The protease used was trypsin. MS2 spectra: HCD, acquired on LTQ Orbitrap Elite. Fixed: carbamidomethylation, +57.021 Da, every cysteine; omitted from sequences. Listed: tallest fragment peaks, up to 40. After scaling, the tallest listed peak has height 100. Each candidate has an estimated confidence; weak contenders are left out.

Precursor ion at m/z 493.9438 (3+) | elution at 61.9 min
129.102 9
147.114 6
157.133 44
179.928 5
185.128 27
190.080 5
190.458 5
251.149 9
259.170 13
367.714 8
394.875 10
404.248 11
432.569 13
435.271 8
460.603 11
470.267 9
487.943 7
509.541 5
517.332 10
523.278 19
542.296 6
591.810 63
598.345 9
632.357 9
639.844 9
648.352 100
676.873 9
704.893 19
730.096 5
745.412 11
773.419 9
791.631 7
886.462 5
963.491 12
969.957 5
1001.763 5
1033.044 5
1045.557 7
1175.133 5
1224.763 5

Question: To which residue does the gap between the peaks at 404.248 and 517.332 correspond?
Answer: The gap comes to 113.084. The residue that fits is leucine or isoleucine (L/I), residue mass 113.084.

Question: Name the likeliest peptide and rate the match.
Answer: ALLHAK[Succinyl]NDLKEK, probability 99%

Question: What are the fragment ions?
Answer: 129.102 [y1-H2O]; 147.114 [y1]; 157.133 [a2]; 185.128 [b2]; 251.149 [internal-LH]; 259.170 [y4²⁺]; 367.714 [b6²⁺]; 394.875 [y9³⁺]; 404.248 [y3]; 432.569 [y10³⁺]; 435.271 [b4]; 470.267 [y11³⁺]; 487.943 [p-H2O³⁺]; 517.332 [y4]; 523.278 [y8²⁺]; 591.810 [y9²⁺]; 632.357 [y5]; 639.844 [y10-NH3²⁺]; 648.352 [y10²⁺]; 704.893 [y11²⁺]; 963.491 [b8]; 1045.557 [y8]